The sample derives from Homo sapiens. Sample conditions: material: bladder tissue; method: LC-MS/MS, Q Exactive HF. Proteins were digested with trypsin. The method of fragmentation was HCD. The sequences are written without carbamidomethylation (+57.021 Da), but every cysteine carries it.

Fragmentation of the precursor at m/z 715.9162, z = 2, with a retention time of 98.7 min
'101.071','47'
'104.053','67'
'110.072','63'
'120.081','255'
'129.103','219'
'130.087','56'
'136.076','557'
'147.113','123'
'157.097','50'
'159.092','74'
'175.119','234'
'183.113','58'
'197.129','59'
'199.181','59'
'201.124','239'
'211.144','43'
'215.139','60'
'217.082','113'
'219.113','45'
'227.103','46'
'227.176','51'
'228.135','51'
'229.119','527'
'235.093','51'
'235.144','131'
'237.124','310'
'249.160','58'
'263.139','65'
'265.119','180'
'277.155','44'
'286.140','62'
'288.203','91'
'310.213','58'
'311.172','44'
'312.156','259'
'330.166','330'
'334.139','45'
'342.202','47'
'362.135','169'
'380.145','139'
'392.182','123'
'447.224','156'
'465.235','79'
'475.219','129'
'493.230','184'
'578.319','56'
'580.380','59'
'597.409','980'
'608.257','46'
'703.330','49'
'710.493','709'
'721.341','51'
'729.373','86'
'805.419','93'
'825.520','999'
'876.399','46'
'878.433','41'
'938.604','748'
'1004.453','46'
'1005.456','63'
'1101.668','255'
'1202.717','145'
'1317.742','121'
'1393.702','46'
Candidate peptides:
#1 IDTYLDIPLVIR (prob. 99%)
PTMs: none
Formula: C67H111N15O19
Theoretical neutral mass: 1429.8181 Da
Explained intensity: 77%
Cleavages seen: 9 of 11
Source protein: Ubiquitin carboxyl-terminal hydrolase 47 (USP47, Q96K76)
Precursor neutral mass: 1429.818 Da
Peak assignments:
immonium Y: 136.076
y1: 175.119
a2: 201.124
internal IP: 211.144
internal DT: 217.082
b2: 229.119
internal TY-28: 237.124
internal YL-28: 249.160
internal TY: 265.119
internal YL: 277.155
y2: 288.203
internal PLV: 310.213
b3-18: 312.156
b3: 330.166
internal LDI: 342.202
internal DTY-18: 362.135
internal DTY: 380.145
internal YLD: 392.182
a4: 465.235
b4-18: 475.219
b4: 493.230
y5-17: 580.380
y5: 597.409
b6-18: 703.330
y6: 710.493
b6: 721.341
y7: 825.520
y8: 938.604
y9: 1101.668
y10: 1202.717
y11: 1317.742